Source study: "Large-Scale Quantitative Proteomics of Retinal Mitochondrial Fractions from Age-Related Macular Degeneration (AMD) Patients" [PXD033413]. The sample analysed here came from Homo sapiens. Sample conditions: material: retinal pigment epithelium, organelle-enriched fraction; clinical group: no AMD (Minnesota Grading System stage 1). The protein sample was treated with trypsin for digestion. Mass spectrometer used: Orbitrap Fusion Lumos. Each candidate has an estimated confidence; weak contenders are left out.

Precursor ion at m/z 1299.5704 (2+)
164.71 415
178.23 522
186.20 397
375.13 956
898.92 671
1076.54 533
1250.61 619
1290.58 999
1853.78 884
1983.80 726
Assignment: MENLKEEEDDDSSTASDSDVLIR
Probability correct: 0.60
Alternatives: nothing close
Peak labels:
164.71 415 ?
178.23 522 ?
186.20 397 ?
375.13 956 b3+
898.92 671 ?
1076.54 533 y10+
1250.61 619 y12+
1290.58 999 precursor-H2O++
1853.78 884 y17+
1983.80 726 b18+